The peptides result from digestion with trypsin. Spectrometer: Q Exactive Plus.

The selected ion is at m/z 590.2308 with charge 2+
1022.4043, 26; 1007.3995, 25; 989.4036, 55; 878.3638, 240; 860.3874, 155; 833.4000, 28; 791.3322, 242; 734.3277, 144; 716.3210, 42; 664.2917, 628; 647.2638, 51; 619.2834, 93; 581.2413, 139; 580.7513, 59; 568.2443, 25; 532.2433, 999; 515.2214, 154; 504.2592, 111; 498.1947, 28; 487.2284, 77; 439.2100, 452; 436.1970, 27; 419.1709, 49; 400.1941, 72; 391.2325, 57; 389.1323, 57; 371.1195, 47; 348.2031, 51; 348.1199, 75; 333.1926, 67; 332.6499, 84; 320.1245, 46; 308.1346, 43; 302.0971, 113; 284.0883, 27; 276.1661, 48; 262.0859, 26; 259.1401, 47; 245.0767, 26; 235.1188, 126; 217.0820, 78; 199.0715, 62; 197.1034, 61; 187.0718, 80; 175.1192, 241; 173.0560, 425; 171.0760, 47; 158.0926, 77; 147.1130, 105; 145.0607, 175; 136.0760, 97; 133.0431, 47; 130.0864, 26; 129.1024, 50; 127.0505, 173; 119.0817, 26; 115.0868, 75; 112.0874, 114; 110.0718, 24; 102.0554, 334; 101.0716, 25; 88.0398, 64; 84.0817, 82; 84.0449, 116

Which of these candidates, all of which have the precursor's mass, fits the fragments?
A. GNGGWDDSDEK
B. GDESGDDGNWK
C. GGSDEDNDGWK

GDESGDDGNWK, listed as B.

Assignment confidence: 0.99
Explained peaks:
- y1, 147.1130
- y2, 333.1926
- y4, 504.2592
- y5, 619.2834
- y7, 791.3322
- y8, 878.3638
- y9, 1007.3995
- b2, 173.0560
- b3, 302.0971
- b4, 389.1323
- y1-18, 129.1024
- y1-17, 130.0864
- y4-17, 487.2284
- y9-18, 989.4036
- b3-18, 284.0883
- b4-18, 371.1195
- a2, 145.0607
- E-18 immonium, 84.0449
- K-17 immonium, 84.0817
- D immonium, 88.0398
- E immonium, 102.0554